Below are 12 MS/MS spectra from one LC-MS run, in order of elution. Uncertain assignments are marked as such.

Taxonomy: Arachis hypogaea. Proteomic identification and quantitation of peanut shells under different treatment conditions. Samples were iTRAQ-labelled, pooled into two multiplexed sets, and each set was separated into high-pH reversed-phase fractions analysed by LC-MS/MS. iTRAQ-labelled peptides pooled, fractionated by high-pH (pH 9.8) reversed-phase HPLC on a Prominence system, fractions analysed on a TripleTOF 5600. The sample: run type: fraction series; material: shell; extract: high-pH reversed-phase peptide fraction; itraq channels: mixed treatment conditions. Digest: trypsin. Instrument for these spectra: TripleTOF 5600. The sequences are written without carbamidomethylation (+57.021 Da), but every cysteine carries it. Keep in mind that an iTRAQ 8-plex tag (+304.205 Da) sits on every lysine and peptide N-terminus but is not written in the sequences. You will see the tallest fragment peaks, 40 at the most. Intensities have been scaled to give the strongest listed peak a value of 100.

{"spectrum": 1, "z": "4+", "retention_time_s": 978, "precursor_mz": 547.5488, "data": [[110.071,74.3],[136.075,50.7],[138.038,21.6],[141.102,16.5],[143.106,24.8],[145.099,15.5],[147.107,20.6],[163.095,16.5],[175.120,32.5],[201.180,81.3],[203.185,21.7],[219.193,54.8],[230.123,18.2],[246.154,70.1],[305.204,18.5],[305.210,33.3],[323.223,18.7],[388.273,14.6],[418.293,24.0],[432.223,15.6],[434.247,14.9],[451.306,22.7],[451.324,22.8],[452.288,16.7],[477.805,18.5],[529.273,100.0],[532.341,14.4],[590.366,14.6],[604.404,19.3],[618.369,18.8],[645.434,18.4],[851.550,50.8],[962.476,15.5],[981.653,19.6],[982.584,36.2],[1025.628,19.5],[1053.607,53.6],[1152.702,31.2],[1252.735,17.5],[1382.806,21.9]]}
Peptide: KNMAVTQFEPADAR with an M+1 precursor, 0.90; else KNMAVTQ(deam)FEPADAR, 0.10
Chemical formula: C81[13C]14H156N26[15N]2O28S
Explained intensity: 33%
Bonds covered: 7 of 13
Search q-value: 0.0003
Neutral mass: 2186.166 Da (M+1 peak)
Assignments (best match): 175.120 = y1, 246.154 = y2, 432.223 = y4, 529.273 = y5, 851.550 = b2, 982.584 = b3, 1152.702 = b5, 618.369 = b6-H2O++, 305.210 = tag ion

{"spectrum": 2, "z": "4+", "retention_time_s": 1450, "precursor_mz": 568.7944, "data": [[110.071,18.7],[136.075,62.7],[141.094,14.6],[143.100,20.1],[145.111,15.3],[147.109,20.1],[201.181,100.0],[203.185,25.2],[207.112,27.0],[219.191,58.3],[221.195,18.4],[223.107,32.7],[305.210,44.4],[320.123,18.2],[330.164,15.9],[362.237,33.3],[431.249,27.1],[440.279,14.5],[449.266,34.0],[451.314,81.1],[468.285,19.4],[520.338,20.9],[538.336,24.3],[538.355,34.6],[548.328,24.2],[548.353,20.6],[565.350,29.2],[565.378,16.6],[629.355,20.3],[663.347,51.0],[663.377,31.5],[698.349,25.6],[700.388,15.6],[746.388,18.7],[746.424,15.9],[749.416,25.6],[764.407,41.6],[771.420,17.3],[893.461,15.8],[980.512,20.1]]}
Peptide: not identified
Neutral mass: 2271.148 Da

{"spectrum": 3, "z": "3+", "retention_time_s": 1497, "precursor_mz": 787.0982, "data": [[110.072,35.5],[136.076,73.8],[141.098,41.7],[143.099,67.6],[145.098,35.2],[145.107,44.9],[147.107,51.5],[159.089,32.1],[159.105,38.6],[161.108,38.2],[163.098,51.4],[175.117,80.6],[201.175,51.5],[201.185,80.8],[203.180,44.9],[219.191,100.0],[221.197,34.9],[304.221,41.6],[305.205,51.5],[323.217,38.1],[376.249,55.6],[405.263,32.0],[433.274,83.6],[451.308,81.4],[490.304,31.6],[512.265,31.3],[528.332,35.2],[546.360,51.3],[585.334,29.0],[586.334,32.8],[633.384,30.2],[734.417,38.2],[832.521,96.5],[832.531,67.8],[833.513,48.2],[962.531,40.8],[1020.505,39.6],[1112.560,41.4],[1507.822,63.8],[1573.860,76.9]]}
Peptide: QISEAYDVLSDPQKR with an M+2 precursor, 0.40; else QISEAYDVLSDPQ(deam)KR with an M+1 precursor, 0.05
Neutral mass: 2358.273 Da (M+2 peak)
Assignments (best match): 175.117 = y1, 832.531 = y4, 433.274 = b1, 546.360 = b2, 633.384 = b3, 1507.822 = y10-NH3, 136.076 = Imm-Y

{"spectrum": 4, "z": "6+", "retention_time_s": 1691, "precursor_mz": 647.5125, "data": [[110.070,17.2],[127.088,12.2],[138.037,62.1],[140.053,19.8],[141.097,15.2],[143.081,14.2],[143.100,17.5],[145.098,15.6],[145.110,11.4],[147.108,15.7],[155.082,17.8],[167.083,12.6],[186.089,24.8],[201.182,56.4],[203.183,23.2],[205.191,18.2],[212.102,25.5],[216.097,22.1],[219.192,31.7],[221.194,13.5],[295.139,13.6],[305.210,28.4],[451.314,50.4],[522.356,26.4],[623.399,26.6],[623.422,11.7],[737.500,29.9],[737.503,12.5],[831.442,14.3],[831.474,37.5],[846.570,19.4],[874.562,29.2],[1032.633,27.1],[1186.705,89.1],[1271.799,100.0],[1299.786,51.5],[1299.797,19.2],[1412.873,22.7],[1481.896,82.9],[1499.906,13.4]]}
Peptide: KHTGPGILSM(ox)ANAGQNTNGSQFFICTAK with an M+1 precursor, 0.55; else KHTGPGILSM(ox)ANAGQNTN(deam)GSQFFICTAK, 0.20; else KHTGPGILSM(ox)AN(deam)AGQNTNGSQFFICTAK, 0.05
Neutral mass: 3879.031 Da (M+1 peak)
Assignments (best match): 451.314 = y1, 522.356 = y2, 623.399 = y3, 737.503 = b1, 874.562 = b2, 1032.633 = b4, 1186.705 = b6, 1299.797 = b7, 1412.873 = b8, 1499.906 = b9, 1481.896 = b9-H2O, 846.570 = a2, 1271.799 = a7, 212.102 = int(GPG), 110.070 = Imm-H, 305.210 = tag ion

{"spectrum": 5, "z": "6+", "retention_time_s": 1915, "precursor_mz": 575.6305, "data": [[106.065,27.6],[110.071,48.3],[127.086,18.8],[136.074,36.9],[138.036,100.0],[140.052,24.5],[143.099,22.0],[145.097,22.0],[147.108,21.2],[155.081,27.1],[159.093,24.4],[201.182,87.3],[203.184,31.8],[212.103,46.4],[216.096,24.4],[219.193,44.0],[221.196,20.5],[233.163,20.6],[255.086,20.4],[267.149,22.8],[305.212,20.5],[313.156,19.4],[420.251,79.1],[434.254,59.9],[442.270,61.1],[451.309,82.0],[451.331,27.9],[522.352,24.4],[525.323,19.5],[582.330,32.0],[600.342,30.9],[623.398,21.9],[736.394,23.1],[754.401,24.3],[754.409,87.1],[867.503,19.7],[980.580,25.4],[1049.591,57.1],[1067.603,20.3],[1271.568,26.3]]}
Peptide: HTGPGILSM(ox)ANAGQNTNGSQFFICTAK with an M+2 precursor, 0.60; else HTGPGILSM(ox)ANAGQNTN(deam)GSQFFICTAK with an M+1 precursor, 0.20
Neutral mass: 3447.739 Da (M+2 peak)
Assignments (best match): 451.309 = y1, 522.352 = y2, 623.398 = y3, 442.270 = b1, 600.342 = b3, 754.409 = b5, 867.503 = b6, 434.254 = b6++, 980.580 = b7, 1067.603 = b8, 582.330 = b3-H2O, 736.394 = b5-H2O, 1049.591 = b8-H2O, 127.086 = int(GP-CO), 155.081 = int(GP), 212.103 = int(GPG), 216.096 = int(NT), 110.071 = Imm-H, 305.212 = tag ion

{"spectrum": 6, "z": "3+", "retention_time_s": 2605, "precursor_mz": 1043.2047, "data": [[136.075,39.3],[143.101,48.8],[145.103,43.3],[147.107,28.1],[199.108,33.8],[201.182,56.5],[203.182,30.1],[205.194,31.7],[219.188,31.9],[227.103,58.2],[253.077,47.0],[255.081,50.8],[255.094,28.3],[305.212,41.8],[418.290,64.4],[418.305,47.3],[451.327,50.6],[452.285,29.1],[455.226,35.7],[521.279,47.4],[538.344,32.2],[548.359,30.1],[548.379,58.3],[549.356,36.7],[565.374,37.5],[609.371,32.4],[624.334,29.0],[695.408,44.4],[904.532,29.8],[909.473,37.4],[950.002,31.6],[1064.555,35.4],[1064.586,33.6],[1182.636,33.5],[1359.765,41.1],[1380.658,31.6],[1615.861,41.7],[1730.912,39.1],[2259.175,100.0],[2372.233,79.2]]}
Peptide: FIATSYDYDAPLDEYGLPNEPK with an M+1 precursor, 0.55; else RPMKNDGNDHDLHIWTERER, 0.15
Neutral mass: 3126.592 Da (M+1 peak)
Assignments (best match): 451.327 = y1, 548.379 = y2, 452.285 = b1, 565.374 = b2, 1380.658 = b9, 136.075 = Imm-Y

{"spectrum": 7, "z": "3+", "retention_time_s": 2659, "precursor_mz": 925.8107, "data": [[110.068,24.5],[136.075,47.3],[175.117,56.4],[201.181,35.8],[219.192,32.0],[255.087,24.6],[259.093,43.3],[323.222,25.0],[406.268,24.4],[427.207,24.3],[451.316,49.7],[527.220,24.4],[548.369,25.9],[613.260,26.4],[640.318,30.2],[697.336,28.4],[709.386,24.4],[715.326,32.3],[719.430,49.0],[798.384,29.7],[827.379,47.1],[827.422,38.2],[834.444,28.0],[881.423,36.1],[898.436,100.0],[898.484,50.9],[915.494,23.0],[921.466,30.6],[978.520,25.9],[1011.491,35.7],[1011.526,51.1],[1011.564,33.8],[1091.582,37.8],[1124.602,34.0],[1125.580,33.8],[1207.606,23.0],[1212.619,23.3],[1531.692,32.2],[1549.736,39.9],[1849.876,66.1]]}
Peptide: TLAEN(deam)SGLDTQDVIIALTGEHDR with an M+2 precursor, 0.90
Chemical formula: C110[13C]7H193N32[15N]O44
Explained intensity: 36%
Bonds covered: 12 of 22
Protein's organism: Arachis hypogaea
Neutral mass: 2774.410 Da (M+2 peak)
Assignments: 175.117 = y1, 427.207 = y3, 613.260 = y5, 898.436 = y8, 1011.526 = y9, 1124.602 = y10, 406.268 = b1, 719.430 = b4, 834.444 = b5, 921.466 = b6, 978.520 = b7, 1091.582 = b8, 881.423 = y8-NH3

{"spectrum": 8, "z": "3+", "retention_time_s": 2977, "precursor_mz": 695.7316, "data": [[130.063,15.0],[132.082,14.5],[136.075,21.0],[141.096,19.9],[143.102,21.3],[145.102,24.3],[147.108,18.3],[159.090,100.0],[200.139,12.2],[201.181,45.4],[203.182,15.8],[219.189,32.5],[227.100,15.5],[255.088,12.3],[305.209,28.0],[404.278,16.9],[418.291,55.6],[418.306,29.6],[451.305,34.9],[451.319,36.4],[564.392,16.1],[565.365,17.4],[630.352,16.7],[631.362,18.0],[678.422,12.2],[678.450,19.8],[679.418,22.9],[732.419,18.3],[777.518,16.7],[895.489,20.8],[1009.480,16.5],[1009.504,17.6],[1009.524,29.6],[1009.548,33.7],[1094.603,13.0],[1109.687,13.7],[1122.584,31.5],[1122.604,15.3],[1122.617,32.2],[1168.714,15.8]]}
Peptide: IFNTN(deam)NLWVNLK, 0.85; else IFNTNN(deam)LWVNLK, 0.05
Chemical formula: C83[13C]14H153N23[15N]2O25
Precursor error: -7.2 ppm
Explained intensity: 36%
Bonds covered: 10 of 11
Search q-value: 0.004
Neutral mass: 2084.173 Da
Assignments (best match): 451.319 = y1, 564.392 = y2, 678.450 = y3, 777.518 = y4, 418.291 = b1, 565.365 = b2, 679.418 = b3, 895.489 = b5, 1009.524 = b6, 1122.604 = b7, 159.090 = Imm-W

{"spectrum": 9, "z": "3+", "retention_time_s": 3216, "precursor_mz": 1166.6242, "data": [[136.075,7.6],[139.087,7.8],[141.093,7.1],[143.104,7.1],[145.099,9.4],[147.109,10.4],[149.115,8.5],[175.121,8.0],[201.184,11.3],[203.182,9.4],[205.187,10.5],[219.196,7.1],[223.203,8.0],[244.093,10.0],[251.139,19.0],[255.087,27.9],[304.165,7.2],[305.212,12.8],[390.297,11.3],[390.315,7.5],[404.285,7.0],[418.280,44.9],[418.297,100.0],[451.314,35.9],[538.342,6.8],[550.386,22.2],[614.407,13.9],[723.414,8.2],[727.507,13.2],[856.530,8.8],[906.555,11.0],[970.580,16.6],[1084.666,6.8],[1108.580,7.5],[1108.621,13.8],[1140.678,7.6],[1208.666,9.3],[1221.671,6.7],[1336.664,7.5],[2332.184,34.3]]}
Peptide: IPVIENLGATEDQFDTIDLSDNEIVK with an M+1 precursor, 0.90
Chemical formula: C140[13C]14H250N36[15N]2O53
Explained intensity: 48%
Bonds covered: 11 of 25
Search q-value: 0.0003
Neutral mass: 3496.851 Da (M+1 peak)
Assignments: 451.314 = y1, 550.386 = y2, 906.555 = y5, 1108.621 = y7, 1221.671 = y8, 418.297 = b1, 614.407 = b3, 727.507 = b4, 856.530 = b5, 970.580 = b6, 1140.678 = b8, 390.297 = a1, 244.093 = int(EN), 305.212 = tag ion

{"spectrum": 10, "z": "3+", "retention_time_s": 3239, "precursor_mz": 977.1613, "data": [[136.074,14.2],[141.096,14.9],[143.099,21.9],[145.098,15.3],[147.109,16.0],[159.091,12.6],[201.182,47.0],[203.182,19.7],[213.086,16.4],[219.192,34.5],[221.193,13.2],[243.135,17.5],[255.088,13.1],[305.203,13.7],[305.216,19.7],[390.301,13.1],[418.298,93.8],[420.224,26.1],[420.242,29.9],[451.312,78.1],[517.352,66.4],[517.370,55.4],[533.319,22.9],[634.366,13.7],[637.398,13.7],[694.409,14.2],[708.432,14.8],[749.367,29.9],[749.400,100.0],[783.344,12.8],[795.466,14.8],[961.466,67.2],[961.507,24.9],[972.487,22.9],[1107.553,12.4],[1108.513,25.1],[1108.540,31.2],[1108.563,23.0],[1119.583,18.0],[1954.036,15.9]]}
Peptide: LVPLGLGDDDQ(deam)SIEDDFSAWK, 0.40; else LVPLGLGDDDQSIEDDFSAWK with an M+1 precursor, 0.40
Neutral mass: 2928.462 Da
Assignments (best match): 451.312 = y1, 637.398 = y2, 708.432 = y3, 795.466 = y4, 418.298 = b1, 517.370 = b2, 390.301 = a1, 159.091 = Imm-W

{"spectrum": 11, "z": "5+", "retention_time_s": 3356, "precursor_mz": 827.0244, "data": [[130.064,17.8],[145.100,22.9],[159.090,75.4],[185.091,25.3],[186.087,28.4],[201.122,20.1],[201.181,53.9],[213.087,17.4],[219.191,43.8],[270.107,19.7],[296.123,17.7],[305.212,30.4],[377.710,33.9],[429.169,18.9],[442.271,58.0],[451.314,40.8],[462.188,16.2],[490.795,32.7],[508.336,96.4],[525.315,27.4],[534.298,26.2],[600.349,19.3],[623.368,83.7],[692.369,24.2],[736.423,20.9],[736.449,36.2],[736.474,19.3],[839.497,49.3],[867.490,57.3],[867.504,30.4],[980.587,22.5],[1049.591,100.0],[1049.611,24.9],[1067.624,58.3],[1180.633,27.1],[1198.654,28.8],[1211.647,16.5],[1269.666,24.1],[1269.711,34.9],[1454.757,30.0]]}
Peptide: HTGPGLLSMANAGPDTN(deam)GSQFFITTVTTSWLDGK, 0.65; else HTGPGLLSMANAGPDTNGSQFFITTVTTSWLDGK with an M+1 precursor, 0.25
Protein's organism: Arachis hypogaea
Neutral mass: 4130.086 Da
Assignments (best match): 451.314 = y1, 508.336 = y2, 623.368 = y3, 736.449 = y4, 1211.647 = y8, 442.271 = b1, 600.349 = b3, 377.710 = b5++, 867.504 = b6, 980.587 = b7, 490.795 = b7++, 1067.624 = b8, 1198.654 = b9, 1269.711 = b10, 692.369 = b11++, 1454.757 = b12, 525.315 = b2-H2O, 1049.611 = b8-H2O, 1180.633 = b9-H2O, 185.091 = int(PD-CO), 186.087 = int(AN), 201.122 = int(LS), 213.087 = int(PD), 270.107 = int(GPD), 159.090 = Imm-W, 305.212 = tag ion

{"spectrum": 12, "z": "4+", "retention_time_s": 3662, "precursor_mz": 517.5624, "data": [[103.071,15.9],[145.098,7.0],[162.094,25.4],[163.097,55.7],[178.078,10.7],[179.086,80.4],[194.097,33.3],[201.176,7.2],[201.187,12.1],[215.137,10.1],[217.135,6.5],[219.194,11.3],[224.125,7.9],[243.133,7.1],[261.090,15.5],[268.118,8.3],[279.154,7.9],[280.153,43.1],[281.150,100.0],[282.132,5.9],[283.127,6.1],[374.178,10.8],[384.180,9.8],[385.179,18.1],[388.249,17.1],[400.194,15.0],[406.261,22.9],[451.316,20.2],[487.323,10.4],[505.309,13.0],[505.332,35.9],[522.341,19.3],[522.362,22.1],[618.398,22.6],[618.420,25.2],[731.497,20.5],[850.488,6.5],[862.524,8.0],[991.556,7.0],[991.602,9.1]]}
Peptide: TVLIMELIN(deam)NVAK, 0.55; else TVLIMELINN(deam)VAK, 0.45
Neutral mass: 2066.220 Da
Assignments (best match): 451.316 = y1, 522.362 = y2, 850.488 = y5, 406.261 = b1, 505.332 = b2, 618.420 = b3, 731.497 = b4, 862.524 = b5, 487.323 = b2-H2O